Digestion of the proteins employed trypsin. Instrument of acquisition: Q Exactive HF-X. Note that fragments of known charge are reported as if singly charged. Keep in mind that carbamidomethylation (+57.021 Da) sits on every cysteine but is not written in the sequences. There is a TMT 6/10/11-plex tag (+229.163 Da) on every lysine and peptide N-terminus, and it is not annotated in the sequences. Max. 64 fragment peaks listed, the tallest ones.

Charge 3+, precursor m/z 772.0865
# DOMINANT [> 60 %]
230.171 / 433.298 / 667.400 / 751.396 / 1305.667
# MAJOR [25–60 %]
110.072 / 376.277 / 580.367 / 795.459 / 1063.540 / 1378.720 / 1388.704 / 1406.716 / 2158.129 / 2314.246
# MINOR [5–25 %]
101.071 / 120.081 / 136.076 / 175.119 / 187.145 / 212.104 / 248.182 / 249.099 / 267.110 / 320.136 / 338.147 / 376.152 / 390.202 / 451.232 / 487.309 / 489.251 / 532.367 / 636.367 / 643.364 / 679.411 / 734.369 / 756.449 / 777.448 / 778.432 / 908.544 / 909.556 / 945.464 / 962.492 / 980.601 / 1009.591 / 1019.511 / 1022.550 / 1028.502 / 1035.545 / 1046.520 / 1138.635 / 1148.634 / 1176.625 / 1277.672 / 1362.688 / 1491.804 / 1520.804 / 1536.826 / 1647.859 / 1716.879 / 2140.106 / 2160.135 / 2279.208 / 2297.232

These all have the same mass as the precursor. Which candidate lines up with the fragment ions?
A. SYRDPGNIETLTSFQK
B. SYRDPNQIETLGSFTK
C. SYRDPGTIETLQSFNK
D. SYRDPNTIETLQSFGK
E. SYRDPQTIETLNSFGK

Candidate D. Ion types: b and y; matched: 5 for A, 4 for B, 3 for C, 16 for D and 7 for E.

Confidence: 0.99
Assignments:
mz,ion
101.071,Imm-Q
120.081,Imm-F
136.076,Imm-Y
212.104,int PN
230.171,whole tag
376.277,y1
433.298,y2
580.367,y3
636.367,b3
667.400,y4
734.369,b4-NH3
751.396,b4
777.448,y5-H2O
778.432,y5-NH3
795.459,y5
908.544,y6
945.464,b6-NH3
962.492,b6
1009.591,y7
1035.545,a7
1046.520,b7-NH3
1063.540,b7
1138.635,y8
1148.634,a8
1176.625,b8
1277.672,a9
1305.667,b9
1378.720,a10
1388.704,b10-H2O
1406.716,b10
1647.859,b12
1716.879,b13-H2O
2314.246,precursor